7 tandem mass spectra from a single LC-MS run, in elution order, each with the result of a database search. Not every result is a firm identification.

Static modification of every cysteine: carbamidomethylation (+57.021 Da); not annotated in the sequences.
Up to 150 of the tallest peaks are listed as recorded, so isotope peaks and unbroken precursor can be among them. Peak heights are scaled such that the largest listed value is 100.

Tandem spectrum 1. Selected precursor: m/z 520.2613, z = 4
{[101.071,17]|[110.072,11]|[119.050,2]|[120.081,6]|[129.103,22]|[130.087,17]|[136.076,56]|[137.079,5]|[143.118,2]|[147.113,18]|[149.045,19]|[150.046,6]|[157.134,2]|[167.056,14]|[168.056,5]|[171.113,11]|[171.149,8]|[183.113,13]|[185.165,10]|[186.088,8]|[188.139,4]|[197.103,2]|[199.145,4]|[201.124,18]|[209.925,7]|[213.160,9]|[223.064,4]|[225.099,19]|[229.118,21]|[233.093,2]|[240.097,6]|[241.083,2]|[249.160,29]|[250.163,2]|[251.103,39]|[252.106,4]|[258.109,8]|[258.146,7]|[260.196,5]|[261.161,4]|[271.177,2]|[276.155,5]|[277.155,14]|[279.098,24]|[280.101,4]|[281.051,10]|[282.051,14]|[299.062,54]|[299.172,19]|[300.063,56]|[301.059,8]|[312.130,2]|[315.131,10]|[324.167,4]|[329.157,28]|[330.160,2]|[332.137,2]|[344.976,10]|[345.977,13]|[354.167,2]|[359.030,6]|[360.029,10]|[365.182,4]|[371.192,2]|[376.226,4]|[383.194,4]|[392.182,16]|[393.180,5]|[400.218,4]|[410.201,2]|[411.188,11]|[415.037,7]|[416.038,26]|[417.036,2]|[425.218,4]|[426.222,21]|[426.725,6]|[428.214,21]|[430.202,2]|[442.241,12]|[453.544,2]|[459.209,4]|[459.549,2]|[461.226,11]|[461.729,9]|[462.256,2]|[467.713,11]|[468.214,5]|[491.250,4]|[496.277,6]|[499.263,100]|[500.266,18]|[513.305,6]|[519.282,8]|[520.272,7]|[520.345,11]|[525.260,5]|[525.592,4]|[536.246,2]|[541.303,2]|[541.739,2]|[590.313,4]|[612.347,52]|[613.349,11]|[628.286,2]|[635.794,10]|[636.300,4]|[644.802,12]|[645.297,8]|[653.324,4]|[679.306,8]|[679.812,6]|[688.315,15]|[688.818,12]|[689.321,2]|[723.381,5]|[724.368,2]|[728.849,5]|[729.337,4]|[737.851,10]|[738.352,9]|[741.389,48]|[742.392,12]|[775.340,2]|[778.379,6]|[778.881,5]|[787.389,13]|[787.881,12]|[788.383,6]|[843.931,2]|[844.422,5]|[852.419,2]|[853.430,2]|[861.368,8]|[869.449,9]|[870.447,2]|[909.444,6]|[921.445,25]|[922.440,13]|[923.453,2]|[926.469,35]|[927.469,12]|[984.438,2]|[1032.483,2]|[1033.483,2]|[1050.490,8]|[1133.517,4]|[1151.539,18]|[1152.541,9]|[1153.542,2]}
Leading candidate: IDYIVVSHTEPD(-18.01)HAGSVEK [85%]; else something unlisted [15%]
Share of listed intensity explained: 30%; Species: Clostridioides difficile; Order not shown by the fragments: I1-D2, P11-H13, A14-G15
Fragment ions: immonium H 110.072, y1-H2O 129.103, y1-NH3 130.087, immonium Y 136.076, immonium Y iso1 137.079, y1 147.113, a2 201.124, b2 229.118, y2-H2O 258.146, y2 276.155, int(VSH) 324.167, int(PD(-18.01)H) 332.137, int(YIV) 376.226, b3 392.182, int(VSHT) 425.218, y12 3+ 430.202, y13 3+ 459.209, y9 2+ 461.226, y9 2+ iso1 461.729, y4 462.256, int(DYIV) 491.250, y15 3+ 525.260, y15 3+ iso1 525.592, y6 590.313, y12-H2O 2+ 635.794, y12-H2O 2+ iso1 636.300, y12 2+ 644.802, y12 2+ iso1 645.297, y13-H2O 2+ 679.306, y13-H2O 2+ iso1 679.812, y13 2+ 688.315, y13 2+ iso1 688.818, y13 2+ iso2 689.321, y14-H2O 2+ 728.849, y14-NH3 2+ 729.337, y14 2+ 737.851, y14 2+ iso1 738.352, y15-H2O 2+ 778.379, y15-H2O 2+ iso1 778.881, y15 2+ 787.389, y16 2+ 843.931, b16 2+ 852.419, y9 921.445, y9 iso1 922.440, y10-H2O 1032.483, y10-H2O iso1 1033.483, y10 1050.490, y11-H2O 1133.517, y11 1151.539, y11 iso1 1152.541, y11 iso2 1153.542

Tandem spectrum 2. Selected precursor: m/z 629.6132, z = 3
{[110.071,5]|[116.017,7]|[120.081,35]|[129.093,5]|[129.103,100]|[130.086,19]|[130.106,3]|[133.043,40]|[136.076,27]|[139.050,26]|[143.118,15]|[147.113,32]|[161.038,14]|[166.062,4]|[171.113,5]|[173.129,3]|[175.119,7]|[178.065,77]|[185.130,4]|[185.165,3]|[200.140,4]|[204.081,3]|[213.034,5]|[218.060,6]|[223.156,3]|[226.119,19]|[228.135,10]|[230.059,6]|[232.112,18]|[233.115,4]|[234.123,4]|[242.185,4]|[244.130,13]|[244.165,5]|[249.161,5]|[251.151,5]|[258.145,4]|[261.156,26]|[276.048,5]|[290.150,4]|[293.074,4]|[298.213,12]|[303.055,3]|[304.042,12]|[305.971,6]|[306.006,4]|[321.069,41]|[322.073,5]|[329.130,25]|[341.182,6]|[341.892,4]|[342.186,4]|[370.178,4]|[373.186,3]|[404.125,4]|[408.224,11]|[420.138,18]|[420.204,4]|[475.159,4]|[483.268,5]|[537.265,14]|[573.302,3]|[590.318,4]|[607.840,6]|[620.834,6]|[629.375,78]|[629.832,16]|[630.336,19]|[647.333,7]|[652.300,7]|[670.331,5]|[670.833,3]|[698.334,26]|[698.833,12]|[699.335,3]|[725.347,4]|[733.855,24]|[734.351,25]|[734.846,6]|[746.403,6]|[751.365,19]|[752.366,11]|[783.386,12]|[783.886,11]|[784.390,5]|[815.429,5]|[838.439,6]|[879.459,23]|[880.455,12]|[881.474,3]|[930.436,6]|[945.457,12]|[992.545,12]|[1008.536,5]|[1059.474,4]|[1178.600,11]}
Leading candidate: CCVAGCGEIKVDEFNK picked at isotope +1 [99%]
Share of listed intensity explained: 50%; Species: Clostridioides difficile; Order not shown by the fragments: G5-C6, G7-E8
Fragment ions: immonium F 120.081, y1-H2O 129.103, y1-NH3 130.086, y1-H2O iso1 130.106, a1 133.043, y1 147.113, int(VAG) 228.135, y2-NH3 244.130, y2 261.156, a2 293.074, b2-H2O 303.055, b2 321.069, b2 iso1 322.073, int(GCGE) 404.125, y3 408.224, b3 420.138, y4 537.265, y5 652.300, y12 2+ 698.334, y12 2+ iso1 698.833, y12 2+ iso2 699.335, y13 2+ 733.855, y13 2+ iso1 734.351, y6 751.365, y6 iso1 752.366, y14 2+ 783.386, y14 2+ iso1 783.886, y14 2+ iso2 784.390, y7 879.459, y7 iso1 880.455, y8 992.545, y10 1178.600

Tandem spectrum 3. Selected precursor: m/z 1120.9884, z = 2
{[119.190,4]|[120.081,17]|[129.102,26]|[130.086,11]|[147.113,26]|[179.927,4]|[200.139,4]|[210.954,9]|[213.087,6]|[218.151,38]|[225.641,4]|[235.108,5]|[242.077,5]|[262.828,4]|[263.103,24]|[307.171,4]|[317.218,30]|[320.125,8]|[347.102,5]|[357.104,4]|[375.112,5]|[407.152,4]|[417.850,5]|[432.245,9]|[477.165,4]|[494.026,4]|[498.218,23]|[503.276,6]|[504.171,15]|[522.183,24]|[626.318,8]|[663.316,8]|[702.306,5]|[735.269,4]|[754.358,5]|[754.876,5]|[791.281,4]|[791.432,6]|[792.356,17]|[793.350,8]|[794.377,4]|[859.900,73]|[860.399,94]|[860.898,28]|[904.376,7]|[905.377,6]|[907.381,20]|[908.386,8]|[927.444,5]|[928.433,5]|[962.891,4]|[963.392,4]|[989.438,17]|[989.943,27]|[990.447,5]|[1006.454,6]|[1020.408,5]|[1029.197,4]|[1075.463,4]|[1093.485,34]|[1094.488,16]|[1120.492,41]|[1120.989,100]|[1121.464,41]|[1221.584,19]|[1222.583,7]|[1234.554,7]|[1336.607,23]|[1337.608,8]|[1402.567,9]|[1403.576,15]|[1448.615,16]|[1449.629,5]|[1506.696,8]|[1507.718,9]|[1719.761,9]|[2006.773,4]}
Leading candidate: FDGSDPN(+0.98)GLDKSVDECADVAK picked at isotope +1 [90%]
Share of listed intensity explained: 81%; Species: Clostridioides difficile; Order not shown by the fragments: F1-D2, P6-N7
Fragment ions: immonium F 120.081, y1-H2O 129.102, y1-NH3 130.086, y1 147.113, y2-H2O 200.139, int(DP) 213.087, y2 218.151, a2 235.108, b2 263.103, y3 317.218, b3 320.125, int(CAD) 347.102, int(DGSD) 375.112, b4 407.152, y4 432.245, int(PN(+0.98)GLD) 498.218, y5 503.276, b5-H2O 504.171, b5 522.183, int(PN(+0.98)GLDK) 626.318, y6 663.316, b8 791.281, y7 792.356, y16 2+ 859.900, y16 2+ iso1 860.399, y16 2+ iso2 860.898, b9 904.376, b9 iso1 905.377, y8 907.381, y8 iso1 908.386, y19 2+ 989.438, y19 2+ iso1 989.943, y19 2+ iso2 990.447, y9 1006.454, y10-H2O 1075.463, y10 1093.485, y10 iso1 1094.488, parent 2+ 1120.492, parent 2+ iso1 1120.989, y11 1221.584, y11 iso1 1222.583, y12 1336.607, y12 iso1 1337.608, b14 1448.615, b14 iso1 1449.629, y14 1506.696

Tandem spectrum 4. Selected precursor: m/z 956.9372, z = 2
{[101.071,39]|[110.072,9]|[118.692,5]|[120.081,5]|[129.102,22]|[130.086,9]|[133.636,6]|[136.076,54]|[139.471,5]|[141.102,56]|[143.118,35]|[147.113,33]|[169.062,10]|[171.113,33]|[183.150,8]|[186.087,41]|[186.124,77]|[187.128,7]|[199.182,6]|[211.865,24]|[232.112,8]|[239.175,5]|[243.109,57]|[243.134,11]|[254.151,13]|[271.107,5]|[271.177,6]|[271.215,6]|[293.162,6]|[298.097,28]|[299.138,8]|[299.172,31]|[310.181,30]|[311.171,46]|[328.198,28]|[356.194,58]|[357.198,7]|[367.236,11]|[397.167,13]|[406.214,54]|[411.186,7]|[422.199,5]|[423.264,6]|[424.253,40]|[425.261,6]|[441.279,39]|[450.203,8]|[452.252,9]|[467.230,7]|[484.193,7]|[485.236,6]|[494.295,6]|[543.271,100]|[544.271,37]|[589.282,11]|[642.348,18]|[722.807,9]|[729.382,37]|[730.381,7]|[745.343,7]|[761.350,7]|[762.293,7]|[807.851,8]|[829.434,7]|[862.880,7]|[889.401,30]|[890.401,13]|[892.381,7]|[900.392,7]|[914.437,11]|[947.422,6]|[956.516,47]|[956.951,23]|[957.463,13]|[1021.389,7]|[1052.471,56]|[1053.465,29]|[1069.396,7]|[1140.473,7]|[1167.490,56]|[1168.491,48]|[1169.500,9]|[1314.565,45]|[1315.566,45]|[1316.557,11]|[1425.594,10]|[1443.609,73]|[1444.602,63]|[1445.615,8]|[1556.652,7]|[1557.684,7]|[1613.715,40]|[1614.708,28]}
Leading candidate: IGQGIEFDYCSVHCVK picked at isotope +1 [99%]
Share of listed intensity explained: 66%; Order not shown by the fragments: I1-G2, C14-V15
Fragment ions: immonium Q 101.071, immonium H 110.072, immonium F 120.081, y1-H2O 129.102, y1-NH3 130.086, immonium Y 136.076, a2 143.118, y1 147.113, b2 171.113, int(GQ) 186.087, int(GQG) 243.109, int(IE) 243.134, a3 271.177, int(HC) 298.097, b3 299.172, a4 328.198, b4 356.194, b4 iso1 357.198, int(VHC) 397.167, y3 406.214, b5-NH3 452.252, y4 543.271, y4 iso1 544.271, y5 642.348, y6 729.382, y6 iso1 730.381, y14-NH3 2+ 862.880, y7 889.401, y7 iso1 890.401, y8 1052.471, y8 iso1 1053.465, y9 1167.490, y9 iso1 1168.491, y9 iso2 1169.500, y10 1314.565, y10 iso1 1315.566, y11-H2O 1425.594, y11 1443.609, y11 iso1 1444.602, y11 iso2 1445.615, y13 1613.715, y13 iso1 1614.708

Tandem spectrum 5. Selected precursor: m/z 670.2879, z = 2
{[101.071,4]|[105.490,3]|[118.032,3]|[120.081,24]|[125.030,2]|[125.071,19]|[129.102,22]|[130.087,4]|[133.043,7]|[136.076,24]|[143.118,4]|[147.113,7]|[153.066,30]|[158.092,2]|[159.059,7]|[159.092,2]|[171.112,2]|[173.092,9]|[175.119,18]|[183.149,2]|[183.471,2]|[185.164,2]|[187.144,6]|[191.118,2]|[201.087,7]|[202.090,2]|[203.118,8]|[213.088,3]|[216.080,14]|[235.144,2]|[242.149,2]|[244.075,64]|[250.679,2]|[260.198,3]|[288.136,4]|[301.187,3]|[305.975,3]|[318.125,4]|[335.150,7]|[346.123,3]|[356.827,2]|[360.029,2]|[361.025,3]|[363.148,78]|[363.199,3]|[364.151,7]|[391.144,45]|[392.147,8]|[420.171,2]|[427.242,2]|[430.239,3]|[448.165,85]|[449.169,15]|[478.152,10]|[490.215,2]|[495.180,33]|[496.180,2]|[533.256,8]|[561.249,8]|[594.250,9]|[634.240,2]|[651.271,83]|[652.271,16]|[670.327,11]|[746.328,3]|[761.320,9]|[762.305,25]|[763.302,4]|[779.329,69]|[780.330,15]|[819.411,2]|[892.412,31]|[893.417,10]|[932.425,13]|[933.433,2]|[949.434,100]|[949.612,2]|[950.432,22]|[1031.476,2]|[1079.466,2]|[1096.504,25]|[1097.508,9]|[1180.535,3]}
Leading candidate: (+26.02)-CGFGLQGVCCR [90%]
Share of listed intensity explained: 79%; Order not shown by the fragments: C1-G2
Fragment ions: immonium Q 101.071, immonium F 120.081, immonium C(cam) 133.043, int(GL-CO) 143.118, y1-NH3 158.092, a1 159.059, int(GL) 171.112, y1 175.119, a2 216.080, int(LQ) 242.149, b2 244.075, y2-NH3 318.125, y2 335.150, a3 363.148, a3 iso1 364.151, b3 391.144, b3 iso1 392.147, a4 420.171, b4 448.165, b4 iso1 449.169, y3-NH3 478.152, y3 495.180, y3 iso1 496.180, a5 533.256, b5 561.249, y4 594.250, y5-NH3 634.240, y5 651.271, y5 iso1 652.271, b7 746.328, y6-NH3 762.305, y6-NH3 iso1 763.302, y6 779.329, y6 iso1 780.330, y7 892.412, y7 iso1 893.417, y8 949.434, y8 iso1 950.432, y9 1096.504, y9 iso1 1097.508

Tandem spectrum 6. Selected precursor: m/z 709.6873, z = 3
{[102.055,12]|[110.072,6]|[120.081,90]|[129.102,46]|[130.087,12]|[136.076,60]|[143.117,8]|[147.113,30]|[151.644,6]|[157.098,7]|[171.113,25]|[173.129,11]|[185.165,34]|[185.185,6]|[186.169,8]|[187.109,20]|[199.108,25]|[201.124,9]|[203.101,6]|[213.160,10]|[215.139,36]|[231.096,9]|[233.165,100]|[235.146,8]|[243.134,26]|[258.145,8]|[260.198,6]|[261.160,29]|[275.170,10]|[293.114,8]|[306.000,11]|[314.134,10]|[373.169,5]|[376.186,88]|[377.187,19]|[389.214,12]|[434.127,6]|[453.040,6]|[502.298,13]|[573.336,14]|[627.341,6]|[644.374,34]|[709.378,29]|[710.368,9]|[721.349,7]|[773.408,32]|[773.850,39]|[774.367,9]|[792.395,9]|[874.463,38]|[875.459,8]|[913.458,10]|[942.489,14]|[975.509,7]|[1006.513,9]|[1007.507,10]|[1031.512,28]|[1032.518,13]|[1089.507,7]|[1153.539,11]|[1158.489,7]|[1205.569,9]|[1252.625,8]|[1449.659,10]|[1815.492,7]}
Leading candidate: IENINHAVDM(+15.99)VTEAAINGAK picked at isotope +1 [95%]
Share of listed intensity explained: 31%; Species: Clostridioides difficile; Order not shown by the fragments: I1-E2, N3-A7, V8-M10, G18-A19
Fragment ions: immonium E 102.055, immonium H 110.072, y1-H2O 129.102, y1-NH3 130.087, y1 147.113, y2-NH3 201.124, a2 215.139, b2 243.134, y3-NH3 258.145, y3 275.170, int(TEAA) 373.169, y4 389.214, y5 502.298, y6 573.336, y7-NH3 627.341, y7 644.374, y8 773.408, b7 792.395, y9 874.463, y9 iso1 875.459, b10 1153.539

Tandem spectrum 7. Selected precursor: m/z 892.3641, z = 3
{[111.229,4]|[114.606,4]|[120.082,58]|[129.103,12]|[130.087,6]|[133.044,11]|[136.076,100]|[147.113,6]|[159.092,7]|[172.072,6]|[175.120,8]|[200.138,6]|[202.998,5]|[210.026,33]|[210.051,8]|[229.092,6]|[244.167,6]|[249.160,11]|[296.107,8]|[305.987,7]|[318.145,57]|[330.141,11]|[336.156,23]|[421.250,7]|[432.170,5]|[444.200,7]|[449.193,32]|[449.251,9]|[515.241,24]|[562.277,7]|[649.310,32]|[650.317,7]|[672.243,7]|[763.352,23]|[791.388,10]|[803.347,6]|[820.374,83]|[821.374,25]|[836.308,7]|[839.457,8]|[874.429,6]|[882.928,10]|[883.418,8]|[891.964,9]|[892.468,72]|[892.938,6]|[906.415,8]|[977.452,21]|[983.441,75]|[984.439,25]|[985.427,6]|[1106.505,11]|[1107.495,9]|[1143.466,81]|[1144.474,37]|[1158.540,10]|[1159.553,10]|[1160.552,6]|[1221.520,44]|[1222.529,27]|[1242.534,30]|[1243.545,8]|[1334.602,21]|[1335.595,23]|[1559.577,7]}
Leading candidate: GSTSSCGAYWN(+0.98)GGFVCYGNSICNR [70%]; else GSTSSCGAYWNGGFVCYGNSICNR picked at isotope +1 [15%]
Deamidation and a 13C precursor both add about 1 Da.
Species: Clostridioides difficile
Fragment ions, taking the likeliest candidate: immonium F 120.082, immonium C(cam) 133.044, immonium Y 136.076, immonium W 159.092, int(GN) 172.072, y1 175.120, y3-NH3 432.170, y3 449.193, y4 562.277, y5 649.310, y5 iso1 650.317, y6 763.352, y7-NH3 803.347, y7 820.374, y7 iso1 821.374, y8 983.441, y8 iso1 984.439, y9 1143.466, y9 iso1 1144.474, y10 1242.534, y10 iso1 1243.545

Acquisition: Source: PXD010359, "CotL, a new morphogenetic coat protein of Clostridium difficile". Sample organism: Clostridioides difficile 630. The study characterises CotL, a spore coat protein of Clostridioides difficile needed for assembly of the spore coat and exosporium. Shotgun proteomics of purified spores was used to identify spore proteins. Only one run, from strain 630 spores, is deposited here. Spore protein pellets in 8 M urea/100 mM NH4HCO3, sonicated, reduced (TCEP), alkylated (iodoacetamide), digested with Lys-C then trypsin, C18 desalted; nLC-1000 coupled to Q Exactive HF, DDA. Sample conditions: strain: 630; material: spores; extract: total spore proteins, urea 8 M. The sample was digested using trypsin. The instrument was Q Exactive HF, and the fragmentation method was HCD.